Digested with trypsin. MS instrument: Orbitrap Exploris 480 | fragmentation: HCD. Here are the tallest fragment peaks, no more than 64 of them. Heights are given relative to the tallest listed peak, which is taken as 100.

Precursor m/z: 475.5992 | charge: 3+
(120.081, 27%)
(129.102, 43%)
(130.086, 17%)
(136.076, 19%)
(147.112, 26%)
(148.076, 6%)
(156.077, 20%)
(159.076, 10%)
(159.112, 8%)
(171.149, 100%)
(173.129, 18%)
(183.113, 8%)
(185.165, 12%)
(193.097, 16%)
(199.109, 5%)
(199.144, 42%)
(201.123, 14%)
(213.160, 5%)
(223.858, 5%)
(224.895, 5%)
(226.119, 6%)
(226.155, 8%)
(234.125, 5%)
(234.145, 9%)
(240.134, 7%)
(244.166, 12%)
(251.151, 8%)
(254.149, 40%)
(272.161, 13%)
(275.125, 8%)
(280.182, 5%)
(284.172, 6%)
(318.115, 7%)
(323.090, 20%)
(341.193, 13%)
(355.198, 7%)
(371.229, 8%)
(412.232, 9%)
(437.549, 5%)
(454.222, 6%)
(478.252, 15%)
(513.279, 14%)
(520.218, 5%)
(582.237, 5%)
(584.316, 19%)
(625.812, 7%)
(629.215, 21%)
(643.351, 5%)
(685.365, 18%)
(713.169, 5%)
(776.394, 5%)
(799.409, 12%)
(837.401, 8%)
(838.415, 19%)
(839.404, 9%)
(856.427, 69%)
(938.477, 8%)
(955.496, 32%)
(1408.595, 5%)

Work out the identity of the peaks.
  147.112 y1
  284.172 y2
  341.193 y3
  412.232 y4
  513.279 y5
  584.316 y6
  685.365 y7
  799.409 y8
  856.427 y9
  955.496 y10
  478.252 y10++
  199.144 b2
  129.102 y1-H2O
  130.086 y1-NH3
  838.415 y9-H2O
  839.404 y9-NH3
  938.477 y10-NH3
  171.149 a2
  159.076 internal AS
  173.129 internal SL-CO
  183.113 internal SL-H2O
  185.165 internal LV-CO
  201.123 internal SL
  213.160 internal LV
  254.149 internal ASL-H2O
  272.161 internal ASL
  371.229 internal VASL

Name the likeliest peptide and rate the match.
VVASLVGNTATAGHK (near certain)

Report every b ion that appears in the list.
b2.

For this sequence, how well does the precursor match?
The m/z calculates to 475.6001, so the error is -1.8 ppm.

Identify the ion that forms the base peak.
Identity of m/z 171.149: a2 - the first 2 residues (VV), charge 1+, minus CO.